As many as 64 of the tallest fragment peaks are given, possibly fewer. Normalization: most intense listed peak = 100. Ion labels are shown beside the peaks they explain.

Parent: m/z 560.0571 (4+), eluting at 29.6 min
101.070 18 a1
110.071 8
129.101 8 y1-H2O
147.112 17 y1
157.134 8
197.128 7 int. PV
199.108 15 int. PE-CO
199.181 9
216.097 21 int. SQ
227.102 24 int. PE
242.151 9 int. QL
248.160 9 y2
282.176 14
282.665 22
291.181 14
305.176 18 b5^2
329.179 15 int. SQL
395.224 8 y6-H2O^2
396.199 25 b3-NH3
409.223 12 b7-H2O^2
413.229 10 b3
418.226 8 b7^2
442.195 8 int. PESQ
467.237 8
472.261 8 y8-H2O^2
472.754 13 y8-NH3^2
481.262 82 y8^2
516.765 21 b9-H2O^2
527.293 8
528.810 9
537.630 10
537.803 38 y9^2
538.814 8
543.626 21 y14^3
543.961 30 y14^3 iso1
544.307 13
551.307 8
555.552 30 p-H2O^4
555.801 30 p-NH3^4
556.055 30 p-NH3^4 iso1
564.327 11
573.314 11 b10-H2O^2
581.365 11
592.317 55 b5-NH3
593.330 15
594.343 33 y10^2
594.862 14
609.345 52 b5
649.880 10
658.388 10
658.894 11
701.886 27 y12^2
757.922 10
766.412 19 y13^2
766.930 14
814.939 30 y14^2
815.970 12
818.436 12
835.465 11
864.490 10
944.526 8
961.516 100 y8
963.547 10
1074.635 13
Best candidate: QQRPVPESQLLPGQRFQTK, confident
Theoretical neutral mass: 2236.2076 Da
Share of listed intensity explained: 73%
Protein: Tyrosine-protein kinase Lyn (LYN, P07948)
Neutral mass: 2236.199 Da
Order taken from the database: Q1-R3, P4-V5, S8-Q9, P12-Q17

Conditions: Sample from Homo sapiens. The proteins had been digested by trypsin. Note that fragmentation was by HCD.